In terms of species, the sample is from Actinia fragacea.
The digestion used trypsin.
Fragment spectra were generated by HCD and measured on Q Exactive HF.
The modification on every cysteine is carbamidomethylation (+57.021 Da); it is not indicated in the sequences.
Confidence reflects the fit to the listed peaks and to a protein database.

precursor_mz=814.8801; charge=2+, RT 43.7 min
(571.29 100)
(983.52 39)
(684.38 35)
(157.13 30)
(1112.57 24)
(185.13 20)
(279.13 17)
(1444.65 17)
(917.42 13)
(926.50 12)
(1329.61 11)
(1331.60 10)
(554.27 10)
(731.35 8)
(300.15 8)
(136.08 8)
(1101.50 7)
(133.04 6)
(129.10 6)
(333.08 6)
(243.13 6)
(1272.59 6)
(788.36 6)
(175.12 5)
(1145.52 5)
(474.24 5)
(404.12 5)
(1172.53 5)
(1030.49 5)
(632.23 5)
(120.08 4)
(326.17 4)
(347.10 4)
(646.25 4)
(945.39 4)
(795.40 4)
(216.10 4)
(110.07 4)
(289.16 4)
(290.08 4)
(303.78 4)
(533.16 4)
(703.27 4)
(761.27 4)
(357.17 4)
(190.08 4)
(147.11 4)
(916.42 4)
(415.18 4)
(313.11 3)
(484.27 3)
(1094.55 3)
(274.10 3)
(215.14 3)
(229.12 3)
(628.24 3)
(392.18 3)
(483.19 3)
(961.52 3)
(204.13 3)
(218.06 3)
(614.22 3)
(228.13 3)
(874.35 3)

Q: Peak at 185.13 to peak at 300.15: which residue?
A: The gap comes to 115.02. The residue that fits is aspartate (D), residue mass 115.03.

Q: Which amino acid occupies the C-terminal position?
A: The residue is arginine (R).

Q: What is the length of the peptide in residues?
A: 15 residues long.

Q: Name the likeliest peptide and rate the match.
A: {"AIDGCEGLELPGQNR": "probable, 90%"}

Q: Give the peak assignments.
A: y1+ 175.12; y2+ 289.16; y4+ 474.24; y5+ 571.29; y6+ 684.38; y8+ 926.50; y9+ 983.52; y10+ 1112.57; y11+ 1272.59; y12+ 1329.61; y13+ 1444.65; b2+ 185.13; b3+ 300.15; b4+ 357.17; b6+ 646.25; b7+ 703.27; b9+ 945.39; y5-NH3+ 554.27; y7-H2O+ 795.40; y10-H2O+ 1094.55; b6-H2O+ 628.24; a2+ 157.13; int LE-CO 215.14; int GC 218.06; int ID 229.12; int LE 243.13; int CE 290.08; int DGC 333.08; int GCE 347.10; int GCEG 404.12; C(cam) immonium 133.04

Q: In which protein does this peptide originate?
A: Uncharacterized protein LOC116308215 (LOC116308215, A0A6P8J463, Actinia tenebrosa), residues 107 to 121.

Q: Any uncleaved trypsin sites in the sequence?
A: Zero missed sites.